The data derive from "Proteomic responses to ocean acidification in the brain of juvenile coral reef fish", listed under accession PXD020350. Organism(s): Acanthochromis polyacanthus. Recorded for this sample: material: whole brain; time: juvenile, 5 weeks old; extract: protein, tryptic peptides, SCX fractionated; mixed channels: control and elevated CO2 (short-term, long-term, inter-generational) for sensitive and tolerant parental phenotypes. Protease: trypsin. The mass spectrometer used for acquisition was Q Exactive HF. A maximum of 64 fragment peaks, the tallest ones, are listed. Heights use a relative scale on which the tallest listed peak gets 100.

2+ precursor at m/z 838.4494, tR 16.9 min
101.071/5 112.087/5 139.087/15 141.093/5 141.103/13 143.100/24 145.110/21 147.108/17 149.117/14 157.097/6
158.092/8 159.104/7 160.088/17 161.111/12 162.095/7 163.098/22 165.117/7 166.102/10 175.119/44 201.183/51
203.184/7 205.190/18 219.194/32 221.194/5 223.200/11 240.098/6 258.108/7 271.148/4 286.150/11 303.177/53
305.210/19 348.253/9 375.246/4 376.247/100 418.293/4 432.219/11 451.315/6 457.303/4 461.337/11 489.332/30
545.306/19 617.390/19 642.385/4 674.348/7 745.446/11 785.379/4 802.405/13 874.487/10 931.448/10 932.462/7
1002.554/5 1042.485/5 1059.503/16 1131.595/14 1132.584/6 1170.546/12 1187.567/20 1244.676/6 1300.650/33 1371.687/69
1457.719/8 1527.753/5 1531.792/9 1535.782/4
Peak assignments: y1 at 175.119; y2 at 303.177; y3 at 432.219; y4 at 545.306; y5 at 674.348; y6 at 802.405; y7 at 931.448; y8 at 1059.503; y9 at 1187.567; y10 at 1300.650; b1 at 376.247; b2 at 489.332; b3 at 617.390; b4 at 745.446; b5 at 874.487; b6 at 1002.554; b7 at 1131.595; b8 at 1244.676; y1-17 at 158.092; y2-17 at 286.150; y6-17 at 785.379; y8-17 at 1042.485; y9-17 at 1170.546; a1 at 348.253; a2 at 461.337; int(QE-18) at 240.098; int(QE) at 258.108; imm(Q) at 101.071; imm(R-17) at 112.087; intact tag at 305.210
Ranking:
- (itraq8)-ALQQEQEIEQR - near certain
Calculated monoisotopic mass: 1674.8844 Da
Intensity explained: 53%
Bond coverage: 10 of 10
Neutral mass: 1674.884 Da